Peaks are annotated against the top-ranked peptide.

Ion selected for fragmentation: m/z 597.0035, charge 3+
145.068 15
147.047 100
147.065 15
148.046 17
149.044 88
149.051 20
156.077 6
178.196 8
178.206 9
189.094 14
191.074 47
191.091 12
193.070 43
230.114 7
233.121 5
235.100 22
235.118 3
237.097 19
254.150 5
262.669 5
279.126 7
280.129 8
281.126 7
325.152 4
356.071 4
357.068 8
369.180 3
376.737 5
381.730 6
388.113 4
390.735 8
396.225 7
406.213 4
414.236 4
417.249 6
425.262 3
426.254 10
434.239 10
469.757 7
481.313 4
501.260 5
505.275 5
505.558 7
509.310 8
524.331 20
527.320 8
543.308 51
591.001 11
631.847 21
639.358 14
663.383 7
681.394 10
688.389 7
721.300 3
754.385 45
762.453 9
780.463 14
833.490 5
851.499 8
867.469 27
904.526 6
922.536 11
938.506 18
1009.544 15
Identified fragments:
ion	m/z
y1	156.077
PGV internal	254.150
y4²⁺	262.669
y6-NH3²⁺	369.180
b8-H2O²⁺	381.730
b8²⁺	390.735
b4-H2O	396.225
b4	414.236
b9-H2O²⁺	417.249
y3	425.262
b9²⁺	426.254
y7²⁺	434.239
y8²⁺	469.757
y9²⁺	505.275
b5-H2O	509.310
y4	524.331
b5	527.320
precursor-H2O³⁺	591.001
y12²⁺	631.847
y5	639.358
b7-H2O	663.383
b7	681.394
y13²⁺	688.389
y6	754.385
b8-H2O	762.453
b8	780.463
b9-H2O	833.490
b9	851.499
y7	867.469
b10-H2O	904.526
b10	922.536
y8	938.506
y9	1009.544
Match: EGKVLPGVAALDDVRIH
Est. probability: 99%
Formula: C79H133N23O24 | Precursor error: -0.4 ppm | Matched intensity: 38% | Cleavages seen: 11 of 16 | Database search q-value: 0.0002

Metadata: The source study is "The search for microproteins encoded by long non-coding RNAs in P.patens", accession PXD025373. Sample organism: Physcomitrium patens. Sample conditions: material: gametophore; extract: endogenous peptides. Take into account that no protease digestion was applied to these peptides. Acquisition details: instrument Q Exactive HF, fragmentation HCD.